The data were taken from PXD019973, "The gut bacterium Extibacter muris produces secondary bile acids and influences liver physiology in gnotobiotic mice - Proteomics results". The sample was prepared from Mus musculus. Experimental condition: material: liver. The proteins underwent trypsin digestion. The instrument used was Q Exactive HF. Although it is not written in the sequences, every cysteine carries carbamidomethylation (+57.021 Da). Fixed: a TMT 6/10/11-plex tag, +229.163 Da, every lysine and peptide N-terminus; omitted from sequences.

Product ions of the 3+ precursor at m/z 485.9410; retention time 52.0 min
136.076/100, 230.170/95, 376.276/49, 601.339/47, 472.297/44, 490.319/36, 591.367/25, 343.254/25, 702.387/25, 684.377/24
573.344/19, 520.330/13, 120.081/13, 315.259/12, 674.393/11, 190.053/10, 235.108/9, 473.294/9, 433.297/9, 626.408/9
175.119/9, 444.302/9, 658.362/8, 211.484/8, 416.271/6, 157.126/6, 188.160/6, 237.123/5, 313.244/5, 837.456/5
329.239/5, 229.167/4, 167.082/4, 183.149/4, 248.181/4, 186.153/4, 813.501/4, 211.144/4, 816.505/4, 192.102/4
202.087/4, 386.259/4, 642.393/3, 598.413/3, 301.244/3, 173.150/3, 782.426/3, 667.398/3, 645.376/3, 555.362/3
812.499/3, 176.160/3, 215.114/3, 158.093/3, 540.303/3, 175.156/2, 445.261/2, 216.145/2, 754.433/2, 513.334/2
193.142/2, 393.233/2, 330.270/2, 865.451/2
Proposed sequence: LEETYTNK
Chance of being right: 0.99
Molecular formula: C59[13C]8H108N12[15N]2O21
Calculated mass: 1454.8023 Da
Cleavages seen: 7 of 7
From protein: Hydroxymethylglutaryl-CoA synthase, mitochondrial (Hmgcs2, P54869)
Taxon: Mus musculus
Observed mass: 1454.801 Da
Stretches of unproven order: none
Marked peaks:
m/z 376.276: y1
m/z 490.319: y2
m/z 591.367: y3
m/z 754.433: y4
m/z 343.254: b1
m/z 472.297: b2
m/z 601.339: b3
m/z 702.387: b4
m/z 865.451: b5
m/z 473.294: y2-NH3
m/z 684.377: b4-H2O
m/z 315.259: a1
m/z 444.302: a2
m/z 573.344: a3
m/z 674.393: a4
m/z 837.456: a5
m/z 136.076: Y immonium
m/z 230.170: cleaved tag